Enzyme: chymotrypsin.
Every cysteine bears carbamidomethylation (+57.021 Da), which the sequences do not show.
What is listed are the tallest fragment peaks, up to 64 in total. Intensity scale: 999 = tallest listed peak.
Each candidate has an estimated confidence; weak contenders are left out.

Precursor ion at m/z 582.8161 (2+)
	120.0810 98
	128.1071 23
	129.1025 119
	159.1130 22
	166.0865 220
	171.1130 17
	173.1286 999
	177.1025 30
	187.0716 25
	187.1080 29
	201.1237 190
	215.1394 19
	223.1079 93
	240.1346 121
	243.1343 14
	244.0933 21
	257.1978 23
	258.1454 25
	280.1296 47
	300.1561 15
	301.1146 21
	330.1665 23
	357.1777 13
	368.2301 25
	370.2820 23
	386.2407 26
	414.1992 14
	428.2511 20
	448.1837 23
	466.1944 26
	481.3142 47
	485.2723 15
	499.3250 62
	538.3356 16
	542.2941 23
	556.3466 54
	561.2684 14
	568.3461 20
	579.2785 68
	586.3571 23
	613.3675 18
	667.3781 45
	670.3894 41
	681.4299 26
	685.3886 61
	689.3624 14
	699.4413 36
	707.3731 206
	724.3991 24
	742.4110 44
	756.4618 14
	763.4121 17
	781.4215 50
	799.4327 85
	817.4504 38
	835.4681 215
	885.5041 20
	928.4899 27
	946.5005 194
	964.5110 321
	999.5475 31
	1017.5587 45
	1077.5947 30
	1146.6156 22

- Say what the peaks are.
  120.0810 immonium F | 166.0865 y1 | 171.1130 internal-LG | 173.1286 a2 | 187.0716 internal-GE | 201.1237 b2 | 215.1394 internal-IE-CO | 223.1079 y2 | 240.1346 internal-EK-H2O | 243.1343 internal-IE | 244.0933 internal-GEG | 257.1978 internal-KK | 258.1454 internal-EK | 280.1296 y3 | 300.1561 internal-LGE | 301.1146 internal-GEGG | 330.1665 b3 | 357.1777 internal-LGEG | 368.2301 internal-EKK-H2O | 370.2820 internal-KKL | 386.2407 internal-EKK | 428.2511 internal-KLGE | 448.1837 y5-H2O | 466.1944 y5 | 499.3250 internal-IEKK | 561.2684 y6-H2O | 568.3461 b5-H2O | 579.2785 y6 | 586.3571 b5 | 681.4299 b6-H2O | 689.3624 y7-H2O | 699.4413 b6 | 707.3731 y7 | 756.4618 b7 | 817.4504 y8-H2O | 835.4681 y8 | 885.5041 b8 | 946.5005 y9-H2O | 964.5110 y9 | 999.5475 b10 | 1077.5947 y10

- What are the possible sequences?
  SIEKKLGEGGF, probability 99%

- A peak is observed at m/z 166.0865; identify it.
  m/z 166.0865, ion y1, the last residue (F), charge 1+.

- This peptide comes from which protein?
  non-specific serine/threonine protein kinase (ttbk-8.1, O62426), residues 18 to 28; the same sequence is also encoded elsewhere (other genes: 1).

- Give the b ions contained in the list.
  b2, b3, b5, b6, b7, b8 and b10.

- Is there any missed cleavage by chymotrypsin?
  Cleavage was missed after L6, for a total of 1.